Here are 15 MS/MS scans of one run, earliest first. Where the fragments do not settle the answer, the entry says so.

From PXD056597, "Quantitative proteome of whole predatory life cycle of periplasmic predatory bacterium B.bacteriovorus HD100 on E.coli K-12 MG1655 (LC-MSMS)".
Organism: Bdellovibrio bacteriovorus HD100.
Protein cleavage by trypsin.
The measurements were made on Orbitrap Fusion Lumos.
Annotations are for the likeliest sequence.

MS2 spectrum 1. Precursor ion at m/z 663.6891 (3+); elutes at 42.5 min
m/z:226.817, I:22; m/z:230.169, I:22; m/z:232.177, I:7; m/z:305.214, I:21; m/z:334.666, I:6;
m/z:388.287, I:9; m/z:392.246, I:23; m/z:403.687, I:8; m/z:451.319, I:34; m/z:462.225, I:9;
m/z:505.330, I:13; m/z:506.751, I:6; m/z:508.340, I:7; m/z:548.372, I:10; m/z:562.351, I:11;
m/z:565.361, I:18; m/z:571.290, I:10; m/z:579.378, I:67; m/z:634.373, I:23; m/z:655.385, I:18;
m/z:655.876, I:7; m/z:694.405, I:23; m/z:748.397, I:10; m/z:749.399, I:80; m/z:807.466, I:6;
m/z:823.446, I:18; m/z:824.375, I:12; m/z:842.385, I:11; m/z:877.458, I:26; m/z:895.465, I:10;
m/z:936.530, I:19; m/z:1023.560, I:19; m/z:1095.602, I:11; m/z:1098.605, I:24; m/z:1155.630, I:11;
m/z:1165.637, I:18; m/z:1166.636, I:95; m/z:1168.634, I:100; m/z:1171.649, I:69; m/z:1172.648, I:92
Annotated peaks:
y1 +K[TMTpro]: 451.319
y2 +G: 508.340
y3 +G: 565.361
y5 +NQ: 807.466
b5: 842.385
b5-H2O: 824.375
b6-CH4SO: 877.458
intact tag: 305.214
Interpretation: [TMTpro]-TM[Oxidation]DSSVAAVNQGGK[TMTpro]
Confidence: 90%

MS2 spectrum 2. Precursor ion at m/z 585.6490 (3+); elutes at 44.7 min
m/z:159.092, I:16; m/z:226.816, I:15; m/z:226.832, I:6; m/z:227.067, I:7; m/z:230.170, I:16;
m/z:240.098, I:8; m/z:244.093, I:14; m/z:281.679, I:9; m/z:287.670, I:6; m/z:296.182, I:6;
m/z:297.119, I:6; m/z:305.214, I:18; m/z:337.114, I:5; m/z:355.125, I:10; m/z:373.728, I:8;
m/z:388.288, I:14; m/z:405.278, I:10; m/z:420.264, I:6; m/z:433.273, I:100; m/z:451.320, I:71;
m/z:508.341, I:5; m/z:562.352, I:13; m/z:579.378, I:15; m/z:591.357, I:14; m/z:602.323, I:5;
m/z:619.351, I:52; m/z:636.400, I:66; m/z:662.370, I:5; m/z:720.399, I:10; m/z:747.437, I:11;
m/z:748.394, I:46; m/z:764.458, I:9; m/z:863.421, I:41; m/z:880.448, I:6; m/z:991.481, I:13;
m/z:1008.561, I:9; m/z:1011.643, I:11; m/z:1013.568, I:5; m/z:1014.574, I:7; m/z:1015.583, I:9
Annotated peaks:
y1 +K[TMTpro]: 451.320
y2 +Q: 579.378
y3 +G: 636.400
y4 +Q: 764.458
b1 +[TMTpro]-Q: 433.273
b2 +W: 619.351
b3 +E: 748.394
b4 +D: 863.421
b5 +Q: 991.481
y2-NH3: 562.352
y2-NH3++: 281.679
y4-NH3: 747.437
b2-NH3: 602.323
a1: 405.278
a2: 591.357
a3: 720.399
DQ internal: 244.093
immonium W: 159.092
intact tag: 305.214
Interpretation: [TMTpro]-QWEDQQGQK[TMTpro]
Confidence: 99%

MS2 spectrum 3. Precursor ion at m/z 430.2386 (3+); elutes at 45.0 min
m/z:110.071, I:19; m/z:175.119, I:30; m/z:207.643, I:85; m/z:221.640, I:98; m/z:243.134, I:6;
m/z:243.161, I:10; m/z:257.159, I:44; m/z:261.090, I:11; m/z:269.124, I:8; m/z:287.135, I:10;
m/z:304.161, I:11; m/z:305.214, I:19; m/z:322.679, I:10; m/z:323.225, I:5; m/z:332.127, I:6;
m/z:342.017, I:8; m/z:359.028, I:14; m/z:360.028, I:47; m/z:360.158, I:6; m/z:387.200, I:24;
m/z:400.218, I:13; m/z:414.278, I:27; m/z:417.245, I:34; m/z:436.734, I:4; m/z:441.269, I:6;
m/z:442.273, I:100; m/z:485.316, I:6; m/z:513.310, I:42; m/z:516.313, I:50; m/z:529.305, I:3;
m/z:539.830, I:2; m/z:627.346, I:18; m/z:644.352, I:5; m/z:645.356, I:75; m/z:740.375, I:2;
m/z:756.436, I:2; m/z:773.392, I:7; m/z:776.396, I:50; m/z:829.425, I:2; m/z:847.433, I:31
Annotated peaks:
y1 +R: 175.119
y2 +E: 304.161
y3 +L: 417.245
y4 +V: 516.313
y5 +E: 645.356
y6 +M: 776.396
y7 +A: 847.433
b1 +[TMTpro]-H: 442.273
b1++: 221.640
b2 +A: 513.310
b2++: 257.159
b3 +M: 644.352
b3++: 322.679
b4 +E: 773.392
b4++: 387.200
b5++ +V: 436.734
y2-NH3: 287.135
y3-NH3: 400.218
y5-H2O: 627.346
y7-H2O: 829.425
a1: 414.278
a2: 485.316
LE internal: 243.134
ME internal: 261.090
AME internal: 332.127
MEV internal: 360.158
immonium H: 110.071
intact tag: 305.214
Interpretation: [TMTpro]-HAMEVLER
Confidence: 99%

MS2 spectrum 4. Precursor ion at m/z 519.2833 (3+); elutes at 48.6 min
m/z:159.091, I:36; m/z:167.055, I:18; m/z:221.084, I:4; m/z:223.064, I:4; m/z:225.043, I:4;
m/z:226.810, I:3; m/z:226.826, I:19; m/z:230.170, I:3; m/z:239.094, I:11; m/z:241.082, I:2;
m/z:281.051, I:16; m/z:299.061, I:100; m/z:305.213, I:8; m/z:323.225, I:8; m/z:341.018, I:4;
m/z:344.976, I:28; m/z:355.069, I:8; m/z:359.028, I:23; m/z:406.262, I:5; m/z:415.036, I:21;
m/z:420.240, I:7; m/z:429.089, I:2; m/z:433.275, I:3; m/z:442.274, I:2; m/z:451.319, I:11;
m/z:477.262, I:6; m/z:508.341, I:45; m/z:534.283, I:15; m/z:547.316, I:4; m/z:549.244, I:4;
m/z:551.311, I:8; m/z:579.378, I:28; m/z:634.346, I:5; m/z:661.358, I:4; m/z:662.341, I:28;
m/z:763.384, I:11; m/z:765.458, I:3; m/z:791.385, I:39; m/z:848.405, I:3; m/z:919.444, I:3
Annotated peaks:
y1 +K[TMTpro]: 451.319
y2 +G: 508.341
y3 +A: 579.378
y4 +W: 765.458
b1 +[TMTpro]-D: 420.240
b2 +G: 477.262
b3 +G: 534.283
b4 +Q: 662.341
b5 +E: 791.385
a4: 634.346
a5: 763.384
immonium W: 159.091
intact tag: 305.213
Interpretation: [TMTpro]-DGGQEWAGK[TMTpro]
Confidence: 99%

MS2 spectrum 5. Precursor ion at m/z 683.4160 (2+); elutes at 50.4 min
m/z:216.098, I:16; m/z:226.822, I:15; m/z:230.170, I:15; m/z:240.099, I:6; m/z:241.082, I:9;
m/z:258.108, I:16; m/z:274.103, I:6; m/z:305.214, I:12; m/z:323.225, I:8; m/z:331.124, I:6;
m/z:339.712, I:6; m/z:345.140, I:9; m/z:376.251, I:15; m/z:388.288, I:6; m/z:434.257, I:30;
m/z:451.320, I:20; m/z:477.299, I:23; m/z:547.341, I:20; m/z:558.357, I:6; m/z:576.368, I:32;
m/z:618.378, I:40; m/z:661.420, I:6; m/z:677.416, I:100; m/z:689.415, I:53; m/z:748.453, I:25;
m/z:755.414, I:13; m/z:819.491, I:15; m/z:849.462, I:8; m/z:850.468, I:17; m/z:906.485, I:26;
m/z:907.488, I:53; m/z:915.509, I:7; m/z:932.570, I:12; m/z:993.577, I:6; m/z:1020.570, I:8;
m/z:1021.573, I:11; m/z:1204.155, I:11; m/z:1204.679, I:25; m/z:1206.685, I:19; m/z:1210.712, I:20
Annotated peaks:
y1 +K[TMTpro]: 451.320
y3 +PE: 677.416
y4 +A: 748.453
y5 +A: 819.491
y6 +L: 932.570
b1 +[TMTpro]-E: 434.257
b2 +L: 547.341
b3 +A: 618.378
b4 +A: 689.415
b6 +PE: 915.509
a4: 661.420
intact tag: 305.214
Interpretation: [TMTpro]-ELAAPEK[TMTpro]
Confidence: 98%

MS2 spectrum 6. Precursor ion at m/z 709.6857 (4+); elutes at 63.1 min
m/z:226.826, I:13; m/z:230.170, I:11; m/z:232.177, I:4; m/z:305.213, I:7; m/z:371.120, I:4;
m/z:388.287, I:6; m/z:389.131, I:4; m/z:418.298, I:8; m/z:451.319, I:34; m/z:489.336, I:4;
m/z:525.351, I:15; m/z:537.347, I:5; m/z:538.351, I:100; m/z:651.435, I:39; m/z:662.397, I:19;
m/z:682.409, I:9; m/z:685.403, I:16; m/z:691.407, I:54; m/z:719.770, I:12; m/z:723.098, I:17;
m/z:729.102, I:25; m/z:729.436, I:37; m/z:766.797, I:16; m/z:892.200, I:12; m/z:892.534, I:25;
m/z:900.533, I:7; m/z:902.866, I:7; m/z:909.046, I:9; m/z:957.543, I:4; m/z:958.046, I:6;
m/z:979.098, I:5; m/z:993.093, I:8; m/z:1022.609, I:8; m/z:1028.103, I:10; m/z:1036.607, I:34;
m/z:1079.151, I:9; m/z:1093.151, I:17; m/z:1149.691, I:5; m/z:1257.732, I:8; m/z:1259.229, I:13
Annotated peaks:
y1 +K[TMTpro]: 451.319
y2 +S: 538.351
y3 +L: 651.435
b1 +[TMTpro]-L: 418.298
b2 +A: 489.336
b4++ +QK[TMTpro]: 525.351
b12++: 909.046
b14++ +PA: 993.093
b14+++: 662.397
b15++ +S: 1036.607
b15+++: 691.407
b16++ +L: 1093.151
b16+++: 729.102
b17++ +L: 1149.691
b17+++: 766.797
b12-NH3++: 900.533
b15-NH3++: 1028.103
intact tag: 305.213
b16+++ isotope: 729.436
Interpretation: [TMTpro]-LAQK[TMTpro]PATRPSASPASLLSK[TMTpro]
Confidence: 99%

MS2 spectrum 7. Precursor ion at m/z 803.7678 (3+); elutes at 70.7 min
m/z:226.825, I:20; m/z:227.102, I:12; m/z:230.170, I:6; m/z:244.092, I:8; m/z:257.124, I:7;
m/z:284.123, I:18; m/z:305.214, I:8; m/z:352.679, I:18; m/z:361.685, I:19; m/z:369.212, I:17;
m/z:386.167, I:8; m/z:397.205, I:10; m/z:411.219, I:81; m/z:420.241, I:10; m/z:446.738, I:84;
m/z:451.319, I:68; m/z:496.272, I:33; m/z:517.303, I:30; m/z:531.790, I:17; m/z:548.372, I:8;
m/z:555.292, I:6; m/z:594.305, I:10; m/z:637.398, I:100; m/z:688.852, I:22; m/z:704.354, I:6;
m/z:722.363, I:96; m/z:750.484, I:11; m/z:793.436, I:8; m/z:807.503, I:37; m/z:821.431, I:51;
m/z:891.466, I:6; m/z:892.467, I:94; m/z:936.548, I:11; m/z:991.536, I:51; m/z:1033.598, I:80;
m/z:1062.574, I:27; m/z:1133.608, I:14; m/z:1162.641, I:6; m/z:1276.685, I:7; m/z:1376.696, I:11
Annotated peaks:
y1 +K[TMTpro]: 451.319
y2 +W: 637.398
y3 +L: 750.484
y4 +G: 807.503
y5 +E: 936.548
y6 +P: 1033.598
y6++: 517.303
y7 +E: 1162.641
y8 +N: 1276.685
b1 +[TMTpro]-D: 420.241
b3 +SS: 594.305
b4 +Q: 722.363
b5 +V: 821.431
b6 +A: 892.467
b7 +V: 991.536
b8 +A: 1062.574
b9 +A: 1133.608
b11 +NE: 1376.696
b4-H2O: 704.354
a5: 793.436
EP internal: 227.102
NE internal: 244.092
AAN internal: 257.124
PEG internal: 284.123
AANE internal: 386.167
PEGL internal: 397.205
intact tag: 305.214
Interpretation: [TMTpro]-DSSQVAVAANEPEGLWK[TMTpro]
Confidence: 99%

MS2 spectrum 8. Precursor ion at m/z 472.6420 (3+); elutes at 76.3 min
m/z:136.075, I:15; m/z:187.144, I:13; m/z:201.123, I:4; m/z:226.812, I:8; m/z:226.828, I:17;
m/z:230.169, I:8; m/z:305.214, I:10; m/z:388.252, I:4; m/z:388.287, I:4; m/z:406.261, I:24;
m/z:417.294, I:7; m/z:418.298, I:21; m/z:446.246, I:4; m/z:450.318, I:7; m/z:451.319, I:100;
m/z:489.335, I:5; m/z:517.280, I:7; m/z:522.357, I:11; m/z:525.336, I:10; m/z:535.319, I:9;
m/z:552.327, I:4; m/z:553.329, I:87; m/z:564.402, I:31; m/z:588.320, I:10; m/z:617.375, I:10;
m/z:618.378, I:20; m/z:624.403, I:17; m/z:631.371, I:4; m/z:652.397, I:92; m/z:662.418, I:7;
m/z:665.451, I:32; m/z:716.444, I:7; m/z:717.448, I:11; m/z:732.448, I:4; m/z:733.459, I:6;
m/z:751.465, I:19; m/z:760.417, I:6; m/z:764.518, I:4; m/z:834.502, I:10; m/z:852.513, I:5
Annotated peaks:
y1 +K[TMTpro]: 451.319
y2 +L: 564.402
y3 +T: 665.451
y4 +V: 764.518
b1 +[TMTpro]-T: 406.261
b2 +F: 553.329
b3 +V: 652.397
b4 +V: 751.465
b5 +T: 852.513
b2-H2O: 535.319
b4-H2O: 733.459
b5-H2O: 834.502
a2: 525.336
a3: 624.403
VT internal: 201.123
intact tag: 305.214
Interpretation: [TMTpro]-TFVVTLK[TMTpro]
Confidence: 99%

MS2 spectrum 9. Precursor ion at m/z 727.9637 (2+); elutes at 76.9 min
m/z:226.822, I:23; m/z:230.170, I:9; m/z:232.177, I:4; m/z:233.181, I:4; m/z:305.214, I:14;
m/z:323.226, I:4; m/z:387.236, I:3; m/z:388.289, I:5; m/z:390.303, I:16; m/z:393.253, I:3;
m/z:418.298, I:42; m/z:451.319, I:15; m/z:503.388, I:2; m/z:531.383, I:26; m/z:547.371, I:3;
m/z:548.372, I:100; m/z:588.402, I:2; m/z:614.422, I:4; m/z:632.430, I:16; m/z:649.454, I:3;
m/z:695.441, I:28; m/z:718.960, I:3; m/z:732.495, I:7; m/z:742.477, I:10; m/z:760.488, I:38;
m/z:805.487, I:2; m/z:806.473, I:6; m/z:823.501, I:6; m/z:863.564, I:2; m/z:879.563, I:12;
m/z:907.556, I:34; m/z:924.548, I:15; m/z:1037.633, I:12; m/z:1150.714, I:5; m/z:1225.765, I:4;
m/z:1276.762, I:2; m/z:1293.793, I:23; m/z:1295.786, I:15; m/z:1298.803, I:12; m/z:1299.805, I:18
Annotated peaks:
y1 +K[TMTpro]: 451.319
y2 +P: 548.372
y3 +F: 695.441
y4 +Q: 823.501
y5 +T: 924.548
y6 +L: 1037.633
b1 +[TMTpro]-L: 418.298
b2 +L: 531.383
b3 +T: 632.430
b4 +Q: 760.488
b5 +F: 907.556
y4-H2O: 805.487
y4-NH3: 806.473
b3-H2O: 614.422
b4-H2O: 742.477
a1: 390.303
a2: 503.388
a4: 732.495
a5: 879.563
p-H2O++: 718.960
intact tag: 305.214
Interpretation: [TMTpro]-LLTQFPK[TMTpro]
Confidence: 99%

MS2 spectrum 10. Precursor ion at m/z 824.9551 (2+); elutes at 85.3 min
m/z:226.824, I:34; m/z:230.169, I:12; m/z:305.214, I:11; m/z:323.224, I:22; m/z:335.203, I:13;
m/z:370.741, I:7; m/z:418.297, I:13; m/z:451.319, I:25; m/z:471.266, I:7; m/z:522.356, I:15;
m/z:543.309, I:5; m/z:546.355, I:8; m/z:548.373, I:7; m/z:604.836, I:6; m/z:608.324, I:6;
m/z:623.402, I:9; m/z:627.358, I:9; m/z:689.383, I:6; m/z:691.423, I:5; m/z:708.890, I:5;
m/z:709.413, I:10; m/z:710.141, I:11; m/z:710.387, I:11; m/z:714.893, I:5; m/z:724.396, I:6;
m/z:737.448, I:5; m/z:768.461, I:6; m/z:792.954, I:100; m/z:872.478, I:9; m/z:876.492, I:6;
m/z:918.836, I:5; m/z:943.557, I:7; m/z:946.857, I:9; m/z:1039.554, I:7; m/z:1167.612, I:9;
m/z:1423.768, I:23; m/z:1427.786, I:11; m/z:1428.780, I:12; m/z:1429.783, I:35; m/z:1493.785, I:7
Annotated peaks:
b1 +[TMTpro]-L: 418.297
b2 +Q: 546.355
b3 +Y: 709.413
b4 +Y: 872.478
y8-CH4SO: 876.492
y9-CH4SO: 1039.554
y10-CH4SO: 1167.612
b3-H2O: 691.423
p-CH4SO++: 792.954
intact tag: 305.214
Interpretation: [TMTpro]-LQYYVM[Oxidation]SIVGR
Confidence: 60%
Other candidates: [TMTpro]-LQYYVM[Oxidation]SLVGR, 30%
These differ only by I and L, which have the same mass.

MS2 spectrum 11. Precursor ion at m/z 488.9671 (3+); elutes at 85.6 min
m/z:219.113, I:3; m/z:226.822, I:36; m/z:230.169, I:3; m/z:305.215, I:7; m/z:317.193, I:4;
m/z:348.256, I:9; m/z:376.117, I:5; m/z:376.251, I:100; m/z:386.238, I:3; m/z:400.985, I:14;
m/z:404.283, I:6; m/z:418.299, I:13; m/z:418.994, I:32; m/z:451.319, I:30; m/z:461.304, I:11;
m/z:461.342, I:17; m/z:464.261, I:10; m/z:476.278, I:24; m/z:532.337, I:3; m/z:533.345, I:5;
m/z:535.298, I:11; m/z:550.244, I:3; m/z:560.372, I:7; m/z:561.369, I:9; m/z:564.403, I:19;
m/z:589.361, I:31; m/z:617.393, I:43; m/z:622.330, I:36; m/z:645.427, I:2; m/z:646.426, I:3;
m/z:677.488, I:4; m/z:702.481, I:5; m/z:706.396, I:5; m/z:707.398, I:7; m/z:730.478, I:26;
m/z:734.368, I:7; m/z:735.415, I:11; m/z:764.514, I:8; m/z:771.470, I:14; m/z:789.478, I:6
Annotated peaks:
y3 +AAR: 317.193
y4 +F: 464.261
y5 +A: 535.298
y6 +S: 622.330
y7 +I: 735.415
b1 +[TMTpro]-V: 404.283
b2 +G: 461.304
b3 +V: 560.372
b4 +G: 617.393
b5 +L: 730.478
a5: 702.481
intact tag: 305.215
Interpretation: [TMTpro]-VGVGLISAFAAR
Confidence: 99%
Apparently also in the isolation window: [TMTpro]-GNILSLIK[TMTpro], 3+, precursor 489.32. Ions: y1 451.319, b2 476.278, y2 564.403, b3 589.361, y3 677.488, y4 764.514, b5 789.478

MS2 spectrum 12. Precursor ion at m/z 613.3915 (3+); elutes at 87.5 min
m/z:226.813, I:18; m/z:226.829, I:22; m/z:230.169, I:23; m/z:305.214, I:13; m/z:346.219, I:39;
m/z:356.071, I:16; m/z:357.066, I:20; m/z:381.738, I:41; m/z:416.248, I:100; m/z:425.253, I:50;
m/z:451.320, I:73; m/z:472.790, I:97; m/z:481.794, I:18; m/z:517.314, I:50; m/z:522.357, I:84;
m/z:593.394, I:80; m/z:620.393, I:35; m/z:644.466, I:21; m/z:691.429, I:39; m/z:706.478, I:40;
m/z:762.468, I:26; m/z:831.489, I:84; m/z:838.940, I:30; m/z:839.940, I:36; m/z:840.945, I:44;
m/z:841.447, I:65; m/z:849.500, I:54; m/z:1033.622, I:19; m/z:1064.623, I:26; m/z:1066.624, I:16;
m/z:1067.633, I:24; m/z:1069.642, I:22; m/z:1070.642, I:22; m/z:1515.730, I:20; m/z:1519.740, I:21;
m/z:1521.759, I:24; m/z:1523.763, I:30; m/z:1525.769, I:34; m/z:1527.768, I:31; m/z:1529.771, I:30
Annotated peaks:
y1 +K[TMTpro]: 451.320
y2 +A: 522.357
y3 +A: 593.394
y4 +L: 706.478
b3 +[TMTpro]-TTI: 620.393
b4 +A: 691.429
b5 +A: 762.468
b6 +S: 849.500
b8 +LA: 1033.622
b6-H2O: 831.489
intact tag: 305.214
Interpretation: [TMTpro]-TTIAASLAVLAAK[TMTpro]
Confidence: 99%

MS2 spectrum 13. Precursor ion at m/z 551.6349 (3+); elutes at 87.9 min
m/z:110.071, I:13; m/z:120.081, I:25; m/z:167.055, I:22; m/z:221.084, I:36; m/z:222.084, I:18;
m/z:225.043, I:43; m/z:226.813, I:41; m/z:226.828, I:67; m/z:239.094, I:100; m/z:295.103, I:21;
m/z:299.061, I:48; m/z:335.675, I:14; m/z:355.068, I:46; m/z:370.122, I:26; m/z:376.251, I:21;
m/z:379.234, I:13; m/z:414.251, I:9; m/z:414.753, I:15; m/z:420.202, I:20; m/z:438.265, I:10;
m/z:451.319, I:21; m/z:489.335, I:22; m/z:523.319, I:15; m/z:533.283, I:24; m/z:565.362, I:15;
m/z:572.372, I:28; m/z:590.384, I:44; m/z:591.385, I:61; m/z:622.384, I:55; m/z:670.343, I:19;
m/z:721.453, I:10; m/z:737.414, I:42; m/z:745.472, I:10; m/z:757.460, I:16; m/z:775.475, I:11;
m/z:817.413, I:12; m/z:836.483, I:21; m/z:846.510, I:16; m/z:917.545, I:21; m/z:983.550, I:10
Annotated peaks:
y4: 420.202
y5 +L: 533.283
y6 +H: 670.343
y6++: 335.675
y7 +F: 817.413
b1 +[TMTpro]-A: 376.251
b2 +F: 523.319
b3 +V: 622.384
b4 +D: 737.414
b5 +V: 836.483
b6 +F: 983.550
immonium H: 110.071
immonium F: 120.081
Interpretation: [TMTpro]-AFVDVFHLMGGR
Confidence: 99%

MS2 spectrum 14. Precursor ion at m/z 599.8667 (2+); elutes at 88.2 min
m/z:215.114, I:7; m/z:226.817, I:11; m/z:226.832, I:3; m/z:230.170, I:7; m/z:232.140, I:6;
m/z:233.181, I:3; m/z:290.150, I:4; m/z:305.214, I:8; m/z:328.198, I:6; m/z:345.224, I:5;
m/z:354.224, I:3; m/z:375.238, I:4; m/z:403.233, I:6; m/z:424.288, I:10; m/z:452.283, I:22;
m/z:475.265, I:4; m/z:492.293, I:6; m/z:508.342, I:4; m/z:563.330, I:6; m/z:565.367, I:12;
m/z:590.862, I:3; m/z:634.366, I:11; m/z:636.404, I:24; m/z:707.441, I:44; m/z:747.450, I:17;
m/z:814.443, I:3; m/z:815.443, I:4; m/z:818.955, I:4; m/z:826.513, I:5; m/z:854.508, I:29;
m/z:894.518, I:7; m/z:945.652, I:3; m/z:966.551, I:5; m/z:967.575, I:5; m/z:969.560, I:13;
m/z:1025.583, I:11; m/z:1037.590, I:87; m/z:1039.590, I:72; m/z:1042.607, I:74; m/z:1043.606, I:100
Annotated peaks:
y2 +GR: 232.140
y3 +I: 345.224
y4 +F: 492.293
y5 +A: 563.330
y6 +A: 634.366
y7 +L: 747.450
b1 +[TMTpro]-F: 452.283
b2 +L: 565.367
b3 +A: 636.404
b4 +A: 707.441
b5 +F: 854.508
y2-NH3: 215.114
y3-NH3: 328.198
y4-NH3: 475.265
a1: 424.288
a5: 826.513
p-H2O++: 590.862
AAF internal: 290.150
LAAF internal: 403.233
intact tag: 305.214
Interpretation: [TMTpro]-FLAAFIGR
Confidence: 99%

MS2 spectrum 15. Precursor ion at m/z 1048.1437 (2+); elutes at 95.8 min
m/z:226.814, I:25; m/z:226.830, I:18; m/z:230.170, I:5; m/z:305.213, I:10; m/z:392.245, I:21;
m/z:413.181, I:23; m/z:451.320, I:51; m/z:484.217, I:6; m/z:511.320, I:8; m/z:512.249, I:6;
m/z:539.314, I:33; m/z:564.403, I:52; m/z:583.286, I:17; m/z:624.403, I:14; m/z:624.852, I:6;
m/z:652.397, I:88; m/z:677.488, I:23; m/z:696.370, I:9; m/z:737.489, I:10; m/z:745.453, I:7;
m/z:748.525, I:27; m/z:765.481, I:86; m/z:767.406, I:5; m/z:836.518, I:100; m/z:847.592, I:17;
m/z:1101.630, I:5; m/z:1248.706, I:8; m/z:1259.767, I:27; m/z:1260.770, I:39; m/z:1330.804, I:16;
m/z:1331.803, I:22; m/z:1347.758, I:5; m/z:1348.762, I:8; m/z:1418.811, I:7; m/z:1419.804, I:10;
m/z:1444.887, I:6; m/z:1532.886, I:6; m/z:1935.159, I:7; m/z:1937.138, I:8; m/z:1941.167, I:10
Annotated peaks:
y1 +K[TMTpro]: 451.320
y2 +L: 564.403
y3 +I: 677.488
y4 +A: 748.525
y5 +V: 847.592
y8 +PWE: 1259.767
y9 +A: 1330.804
b1 +[TMTpro]-S: 392.245
b2 +F: 539.314
b3 +L: 652.397
b4 +I: 765.481
b5 +A: 836.518
b9: 1347.758
b10 +A: 1418.811
b7-H2O: 1101.630
a2: 511.320
a3: 624.403
a4: 737.489
PWE internal: 413.181
APWE internal: 484.217
PWEV internal: 512.249
PWEVA internal: 583.286
PWEVAI internal: 696.370
intact tag: 305.213
y8 isotope: 1260.770
y9 isotope: 1331.803
b9 isotope: 1348.762
b10 isotope: 1419.804
Interpretation: [TMTpro]-SFLIAPWEVAILK[TMTpro]
Confidence: 99%